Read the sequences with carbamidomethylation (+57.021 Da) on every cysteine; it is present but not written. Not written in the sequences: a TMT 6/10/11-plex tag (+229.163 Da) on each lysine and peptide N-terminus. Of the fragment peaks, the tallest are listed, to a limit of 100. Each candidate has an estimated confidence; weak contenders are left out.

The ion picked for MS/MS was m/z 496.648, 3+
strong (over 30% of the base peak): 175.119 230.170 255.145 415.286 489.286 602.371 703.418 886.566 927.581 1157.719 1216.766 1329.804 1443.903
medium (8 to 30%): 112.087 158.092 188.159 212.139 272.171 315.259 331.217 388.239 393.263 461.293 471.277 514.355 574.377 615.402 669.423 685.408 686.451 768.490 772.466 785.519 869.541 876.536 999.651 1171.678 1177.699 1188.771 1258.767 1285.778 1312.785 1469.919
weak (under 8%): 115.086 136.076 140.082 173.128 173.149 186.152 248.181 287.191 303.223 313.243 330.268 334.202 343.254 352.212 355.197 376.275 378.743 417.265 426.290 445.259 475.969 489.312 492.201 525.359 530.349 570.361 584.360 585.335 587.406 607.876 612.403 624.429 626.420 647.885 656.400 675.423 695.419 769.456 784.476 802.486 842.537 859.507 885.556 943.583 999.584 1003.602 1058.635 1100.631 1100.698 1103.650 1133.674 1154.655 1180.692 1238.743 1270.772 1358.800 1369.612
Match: TGTLTVGKPR (99%)
PTMs: only the fixed ones
Formula: C60[13C]8H120N16[15N]2O18
Calculated mass: 1486.9237 Da
Share of listed intensity explained: 58%
Measured neutral mass: 1486.922 Da
Peak labels: 175.12 -> y1+, 272.17 -> y2+, 686.45 -> y4+, 785.52 -> y5+, 393.26 -> y5++, 886.57 -> y6+, 999.65 -> y7+, 1100.70 -> y8+, 1157.72 -> y9+, 331.22 -> b1+, 388.24 -> b2+, 489.29 -> b3+, 602.37 -> b4+, 703.42 -> b5+, 802.49 -> b6+, 859.51 -> b7+, 1216.77 -> b8+, 158.09 -> y1-NH3+, 255.15 -> y2-NH3+, 612.40 -> y3-NH3+, 669.42 -> y4-NH3+, 768.49 -> y5-NH3+, 869.54 -> y6-NH3+, 570.36 -> y9-H2O++, 471.28 -> b3-H2O+, 584.36 -> b4-H2O+, 685.41 -> b5-H2O+, 784.48 -> b6-H2O+, 303.22 -> a1+, 461.29 -> a3+, 574.38 -> a4+, 675.42 -> a5+, 1188.77 -> a8+, 415.29 -> GK internal, 514.36 -> VGK internal, 615.40 -> TVGK internal, 112.09 -> Imm-R-NH3, 230.17 -> intact tag

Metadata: The enzyme used for digestion was trypsin. Measured on Orbitrap Fusion Lumos.